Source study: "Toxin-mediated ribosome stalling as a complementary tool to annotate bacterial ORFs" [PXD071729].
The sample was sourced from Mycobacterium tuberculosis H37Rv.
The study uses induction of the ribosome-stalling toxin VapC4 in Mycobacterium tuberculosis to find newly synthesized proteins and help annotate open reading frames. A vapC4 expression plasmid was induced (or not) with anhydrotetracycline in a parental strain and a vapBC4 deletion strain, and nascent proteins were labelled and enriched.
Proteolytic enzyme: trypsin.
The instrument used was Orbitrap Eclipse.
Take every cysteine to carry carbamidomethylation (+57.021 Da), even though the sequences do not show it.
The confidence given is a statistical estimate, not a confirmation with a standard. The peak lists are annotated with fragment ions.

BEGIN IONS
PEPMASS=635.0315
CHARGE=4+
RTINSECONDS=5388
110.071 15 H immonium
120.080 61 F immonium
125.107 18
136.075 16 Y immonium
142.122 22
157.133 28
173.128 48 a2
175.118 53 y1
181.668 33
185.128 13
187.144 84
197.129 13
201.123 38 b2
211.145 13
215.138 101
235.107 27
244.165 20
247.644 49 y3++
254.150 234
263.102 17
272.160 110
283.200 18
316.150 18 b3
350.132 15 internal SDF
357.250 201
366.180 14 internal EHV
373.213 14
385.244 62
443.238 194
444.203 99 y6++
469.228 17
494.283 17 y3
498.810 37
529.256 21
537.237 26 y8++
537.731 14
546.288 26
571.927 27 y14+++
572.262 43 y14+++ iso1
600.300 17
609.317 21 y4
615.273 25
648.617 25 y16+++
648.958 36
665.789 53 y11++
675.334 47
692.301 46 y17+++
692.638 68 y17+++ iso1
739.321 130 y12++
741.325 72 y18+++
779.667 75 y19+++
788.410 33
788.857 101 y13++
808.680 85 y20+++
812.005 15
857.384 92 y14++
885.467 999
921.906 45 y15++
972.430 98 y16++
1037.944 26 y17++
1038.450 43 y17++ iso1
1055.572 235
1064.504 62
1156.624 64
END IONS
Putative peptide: LSDFMTEHVFGAEADYDDYRR
Confidence: almost certain, 99%
Also possible: none found
Mods: none; Calculated mass: 2536.0965 Da; Bond coverage: 15 of 20; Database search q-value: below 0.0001; Protein: Probable acyl-CoA dehydrogenase FadE2 (fadE2, P96831); Position in protein: 16-36; Order not fixed by the main ion series: G11-E13, A14-D15, Y16-D17, Y19-R20
Apparently also in the isolation window: ITGLPLEEIER (2+, m/z 635.36): b2 215.138, b3 272.160, b4 385.244, y4 546.288, y5 675.334, y6 788.410, y7 885.467, y9 1055.572, y10 1156.624